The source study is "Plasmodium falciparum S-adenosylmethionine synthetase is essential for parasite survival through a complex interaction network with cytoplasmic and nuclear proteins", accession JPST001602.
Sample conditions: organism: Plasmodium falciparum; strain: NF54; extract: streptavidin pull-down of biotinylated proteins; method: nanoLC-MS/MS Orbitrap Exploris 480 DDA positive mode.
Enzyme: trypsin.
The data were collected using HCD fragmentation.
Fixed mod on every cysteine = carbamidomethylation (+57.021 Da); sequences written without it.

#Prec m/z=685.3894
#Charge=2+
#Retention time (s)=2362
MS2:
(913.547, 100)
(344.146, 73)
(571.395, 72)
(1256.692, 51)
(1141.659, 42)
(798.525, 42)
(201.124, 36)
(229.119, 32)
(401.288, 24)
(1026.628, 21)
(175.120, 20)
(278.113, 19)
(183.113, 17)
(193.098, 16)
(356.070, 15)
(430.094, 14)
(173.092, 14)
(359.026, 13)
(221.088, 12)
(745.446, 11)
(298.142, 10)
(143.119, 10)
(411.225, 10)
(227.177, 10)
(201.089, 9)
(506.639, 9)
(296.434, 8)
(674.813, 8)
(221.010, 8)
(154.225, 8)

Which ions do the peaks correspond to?
175.120 (y1 +R); 401.288 (y3 +LL); 571.395 (y5 +GI); 798.525 (y7 +NL); 913.547 (y8 +D); 1026.628 (y9 +I); 1141.659 (y10 +D); 1256.692 (y11 +D); 229.119 (b2 +ID); 344.146 (b3 +D); 201.124 (a2); 227.177 (int IL)

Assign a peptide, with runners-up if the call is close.
  IDDIDNLGILLR (99%)

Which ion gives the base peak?
At m/z 913.547: y8, corresponding to the last 8 residues (DNLGILLR), charge 1+.

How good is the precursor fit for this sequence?
The expected m/z is 685.3879, making the error +2.2 ppm.

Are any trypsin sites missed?
Count: 0.

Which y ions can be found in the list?
y1, y3, y5, y7, y8, y9, y10 and y11.